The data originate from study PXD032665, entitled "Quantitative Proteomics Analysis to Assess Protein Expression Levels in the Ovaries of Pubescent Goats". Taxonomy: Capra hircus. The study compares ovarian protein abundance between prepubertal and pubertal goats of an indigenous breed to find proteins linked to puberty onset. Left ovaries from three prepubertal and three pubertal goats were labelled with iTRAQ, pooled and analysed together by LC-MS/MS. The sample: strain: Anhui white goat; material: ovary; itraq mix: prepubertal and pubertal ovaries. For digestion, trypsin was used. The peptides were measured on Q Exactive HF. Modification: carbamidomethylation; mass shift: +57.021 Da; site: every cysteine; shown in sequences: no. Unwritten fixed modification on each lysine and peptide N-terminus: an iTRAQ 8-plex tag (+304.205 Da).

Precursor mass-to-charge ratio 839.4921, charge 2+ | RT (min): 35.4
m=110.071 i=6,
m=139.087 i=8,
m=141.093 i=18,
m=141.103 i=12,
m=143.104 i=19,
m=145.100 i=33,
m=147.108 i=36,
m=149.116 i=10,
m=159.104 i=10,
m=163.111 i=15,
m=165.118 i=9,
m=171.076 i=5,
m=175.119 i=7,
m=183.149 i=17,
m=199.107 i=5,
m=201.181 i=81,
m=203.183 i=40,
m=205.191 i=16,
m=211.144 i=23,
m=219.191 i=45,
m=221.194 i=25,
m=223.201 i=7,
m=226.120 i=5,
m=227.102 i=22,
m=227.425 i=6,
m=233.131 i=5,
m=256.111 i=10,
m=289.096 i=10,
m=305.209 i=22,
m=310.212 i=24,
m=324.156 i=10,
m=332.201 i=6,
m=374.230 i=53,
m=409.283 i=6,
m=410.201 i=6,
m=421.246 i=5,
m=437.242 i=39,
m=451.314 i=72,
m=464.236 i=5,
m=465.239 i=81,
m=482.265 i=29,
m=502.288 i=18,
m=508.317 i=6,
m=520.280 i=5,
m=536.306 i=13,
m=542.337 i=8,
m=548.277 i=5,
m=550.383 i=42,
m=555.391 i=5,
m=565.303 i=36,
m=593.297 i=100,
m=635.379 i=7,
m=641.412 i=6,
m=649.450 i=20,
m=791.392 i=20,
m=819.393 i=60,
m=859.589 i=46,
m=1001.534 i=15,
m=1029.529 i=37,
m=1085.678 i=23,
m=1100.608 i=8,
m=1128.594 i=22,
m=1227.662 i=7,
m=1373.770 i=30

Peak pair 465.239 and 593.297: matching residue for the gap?
Observed difference: 128.058. Matching residue: glutamine (Q). Residue mass: 128.059.

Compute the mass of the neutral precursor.
1676.970 Da [(m/z − 1.00728) × 2].

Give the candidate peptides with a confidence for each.
CQPEPLVVK
P(correct): 99%

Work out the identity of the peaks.
internal-PL-CO 183.149; internal-PE-CO 199.107; internal-PL 211.144; internal-PE 227.102; tag ion 305.209; internal-PLV 310.212; internal-PEP 324.156; a1 437.242; y1 451.314; b1 465.239; internal-PEPLV 536.306; y2 550.383; a2 565.303; b2 593.297; y3 649.450; a4 791.392; b4 819.393; y5 859.589; a6 1001.534; b6 1029.529; y7 1085.678; b7 1128.594; b8 1227.662

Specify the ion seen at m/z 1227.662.
Peak at m/z 1227.662, assigned b8: the first 8 residues (CQPEPLVV), charge 1+.

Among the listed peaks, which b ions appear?
b1, b2, b4, b6, b7 and b8.

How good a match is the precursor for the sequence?
Referenced to the computed m/z of 839.4945, the error is -2.9 ppm.